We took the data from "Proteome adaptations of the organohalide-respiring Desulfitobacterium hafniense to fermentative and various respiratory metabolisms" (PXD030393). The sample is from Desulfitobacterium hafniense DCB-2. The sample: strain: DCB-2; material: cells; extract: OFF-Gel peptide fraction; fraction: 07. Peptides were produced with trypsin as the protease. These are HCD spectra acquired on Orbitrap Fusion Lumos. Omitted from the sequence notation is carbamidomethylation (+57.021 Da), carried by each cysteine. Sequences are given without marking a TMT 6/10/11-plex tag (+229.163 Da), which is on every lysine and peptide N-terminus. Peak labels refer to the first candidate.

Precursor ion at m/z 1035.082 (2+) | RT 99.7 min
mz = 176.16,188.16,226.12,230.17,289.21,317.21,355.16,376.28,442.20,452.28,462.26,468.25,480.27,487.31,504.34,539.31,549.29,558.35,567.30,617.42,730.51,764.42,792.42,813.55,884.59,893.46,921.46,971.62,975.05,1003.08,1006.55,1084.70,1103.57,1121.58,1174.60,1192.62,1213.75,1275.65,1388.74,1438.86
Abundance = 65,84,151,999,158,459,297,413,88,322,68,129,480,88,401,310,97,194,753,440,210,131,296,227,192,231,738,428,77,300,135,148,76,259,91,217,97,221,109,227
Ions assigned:
m/z 376.28: y1
m/z 504.34: y2
m/z 617.42: y3
m/z 730.51: y4
m/z 317.21: b1
m/z 480.27: b2
m/z 567.30: b3
m/z 792.42: b5
m/z 921.46: b6
m/z 1121.58: b8
m/z 1192.62: b9
m/z 487.31: y2-NH3
m/z 813.55: y5-CH4SO
m/z 884.59: y6-CH4SO
m/z 971.62: y7-CH4SO
m/z 1084.70: y8-CH4SO
m/z 1213.75: y9-CH4SO
m/z 1438.86: y11-CH4SO
m/z 462.26: b2-H2O
m/z 549.29: b3-H2O
m/z 1103.57: b8-H2O
m/z 1174.60: b9-H2O
m/z 1275.65: b10-CH4SO
m/z 1388.74: b11-CH4SO
m/z 289.21: a1
m/z 452.28: a2
m/z 539.31: a3
m/z 764.42: a5
m/z 893.46: a6
m/z 1003.08: precursor-CH4SO++
m/z 226.12: PQ internal
m/z 355.16: PQE internal
m/z 442.20: SPQE internal
m/z 468.25: PQEI internal
m/z 230.17: intact tag
Top candidate: SYSPQEISAM(+15.99)ILQK [0.99]
Elemental formula: C86[13C]8H155N19[15N]2O28S
Theoretical neutral mass: 2068.1280 Da
Matched intensity: 95%
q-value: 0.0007
Source protein: Chaperone protein DnaK (dnaK, B8FUN4)
Location: 85-98
Observed mass: 2068.149 Da
Order not shown by the fragments: P4-Q5, I7-S8